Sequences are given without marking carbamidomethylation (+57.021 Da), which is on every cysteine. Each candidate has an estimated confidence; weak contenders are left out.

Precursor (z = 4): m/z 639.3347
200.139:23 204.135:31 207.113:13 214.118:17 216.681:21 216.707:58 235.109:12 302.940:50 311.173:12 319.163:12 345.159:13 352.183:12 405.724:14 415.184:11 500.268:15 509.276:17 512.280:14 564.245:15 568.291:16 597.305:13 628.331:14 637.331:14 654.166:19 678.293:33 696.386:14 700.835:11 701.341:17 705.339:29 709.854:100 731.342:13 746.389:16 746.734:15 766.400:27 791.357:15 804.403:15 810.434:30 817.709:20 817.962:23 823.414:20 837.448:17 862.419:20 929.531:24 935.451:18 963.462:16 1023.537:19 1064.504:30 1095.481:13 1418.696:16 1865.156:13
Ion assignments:
| m/z | ion |
|---|---|
| 204.135 | y2 |
| 319.163 | y3 |
| 564.245 | y5 |
| 678.293 | y6 |
| 791.357 | y7 |
| 862.419 | y8 |
| 963.462 | y9 |
| 1064.504 | y10 |
| 1418.696 | y13 |
| 709.854 | y13^2 |
| 766.400 | y14^2 |
| 823.414 | y15^2 |
| 500.268 | b4 |
| 696.386 | b6 |
| 810.434 | b7 |
| 405.724 | b7^2 |
| 1023.537 | b9 |
| 512.280 | b9^2 |
| 700.835 | y13-H2O^2 |
| 701.341 | y13-NH3^2 |
| 214.118 | int VN |
| 311.173 | int PVN |
| 628.331 | int PEKTTA |
Proposed peptides:
- IKEEPVNVNIPEKTTALNNMDGK, probability 0.99
Modifications: none | Elemental formula: C109H184N30O38S | Theoretical neutral mass: 2553.3109 Da | Precursor mass error: -0.5 ppm | Intensity explained: 50% | Bonds covered: 14 of 22 | Protein match: Lysine-specific demethylase RSBN1L (RSBN1L, Q6PCB5) | Taxon: Homo sapiens | Neutral mass: 2553.310 Da | Order taken from the database: I1-E4, P5-V6, P11-K13, N19-M20, G22-K23

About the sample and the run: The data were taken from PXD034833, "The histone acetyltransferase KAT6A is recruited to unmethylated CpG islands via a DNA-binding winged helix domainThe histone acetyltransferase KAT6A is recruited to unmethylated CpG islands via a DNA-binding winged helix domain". The sample was sourced from Homo sapiens. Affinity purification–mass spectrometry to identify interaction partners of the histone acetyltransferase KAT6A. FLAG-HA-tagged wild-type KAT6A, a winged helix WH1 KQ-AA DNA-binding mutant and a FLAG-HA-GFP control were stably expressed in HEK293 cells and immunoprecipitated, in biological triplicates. Experimental condition: strain: HEK293; material: cells; extract: FLAG immunoprecipitation. Cleavage enzyme: trypsin. Note that the data were acquired on Q Exactive HF with HCD fragmentation.